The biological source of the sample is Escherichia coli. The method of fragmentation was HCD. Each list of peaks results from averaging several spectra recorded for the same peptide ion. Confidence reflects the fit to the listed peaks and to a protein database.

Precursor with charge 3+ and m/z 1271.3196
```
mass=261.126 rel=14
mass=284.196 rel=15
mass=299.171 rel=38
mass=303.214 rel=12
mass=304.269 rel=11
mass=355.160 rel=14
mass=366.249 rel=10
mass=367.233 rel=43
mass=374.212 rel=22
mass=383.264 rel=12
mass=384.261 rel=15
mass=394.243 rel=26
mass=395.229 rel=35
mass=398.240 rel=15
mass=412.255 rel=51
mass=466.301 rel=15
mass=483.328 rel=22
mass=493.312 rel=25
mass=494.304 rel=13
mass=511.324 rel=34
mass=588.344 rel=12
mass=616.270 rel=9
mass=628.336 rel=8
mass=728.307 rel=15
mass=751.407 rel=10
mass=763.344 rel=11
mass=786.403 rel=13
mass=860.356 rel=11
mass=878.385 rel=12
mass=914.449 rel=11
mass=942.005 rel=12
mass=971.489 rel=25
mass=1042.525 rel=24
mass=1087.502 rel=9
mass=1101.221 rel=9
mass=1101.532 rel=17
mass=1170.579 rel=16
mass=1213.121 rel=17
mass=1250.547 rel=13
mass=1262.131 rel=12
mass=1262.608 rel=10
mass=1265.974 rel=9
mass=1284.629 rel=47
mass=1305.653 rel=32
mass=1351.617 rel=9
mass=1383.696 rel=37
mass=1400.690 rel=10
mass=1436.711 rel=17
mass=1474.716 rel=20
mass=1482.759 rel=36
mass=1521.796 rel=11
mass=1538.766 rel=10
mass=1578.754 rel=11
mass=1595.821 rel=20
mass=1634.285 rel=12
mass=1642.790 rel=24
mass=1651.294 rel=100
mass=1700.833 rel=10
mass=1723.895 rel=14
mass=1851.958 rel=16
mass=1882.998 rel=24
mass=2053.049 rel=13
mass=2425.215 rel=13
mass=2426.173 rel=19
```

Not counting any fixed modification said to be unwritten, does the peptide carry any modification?
None.

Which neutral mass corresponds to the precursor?
A neutral mass of 3810.937 Da follows from (m/z − 1.00728) × 3.

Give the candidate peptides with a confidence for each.
QLGLVPQEFNFNPFETVQQIVVNQAGYYGVERK 0.99

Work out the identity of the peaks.
284.196 [internal LGL], 299.171 [b3], 303.214 [y2], 355.160 [internal PQE], 367.233 [internal GLVP], 383.264 [internal LGLV], 384.261 [a4], 394.243 [b4-H2O], 395.229 [b4-NH3], 412.255 [b4], 483.328 [a5], 493.312 [b5-H2O], 494.304 [b5-NH3], 511.324 [b5], 588.344 [y5], 616.270 [internal PQEFN], 751.407 [y6], 763.344 [internal PQEFNF], 914.449 [y7], 971.489 [y8], 1042.525 [y9], 1170.579 [y10], 1213.121 [y21(2+)], 1284.629 [y11], 1383.696 [y12], 1400.690 [y24(2+)], 1482.759 [y13], 1538.766 [y26(2+)], 1595.821 [y14], 1642.790 [y28-NH3(2+)], 1651.294 [y28(2+)], 1700.833 [y29(2+)], 1723.895 [y15], 1851.958 [y16], 2425.215 [y21]

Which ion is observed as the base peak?
Ion: y28(2+). m/z: 1651.294. Corresponds to the last 28 residues (PQEFNFNPFETVQQIVVNQAGYYGVERK), charge 2+.

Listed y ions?
y2, y5, y6, y7, y8, y9, y10, y11, y12, y13, y14, y15, y16, y21, y24, y26, y28 and y29.

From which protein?
Uncharacterized ABC transporter ATP-binding protein YadG (yadG, P36879), residues 79 to 111.

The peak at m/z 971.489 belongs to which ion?
For m/z 971.489, the assignment is y8: the last 8 residues (GYYGVERK), charge 1+.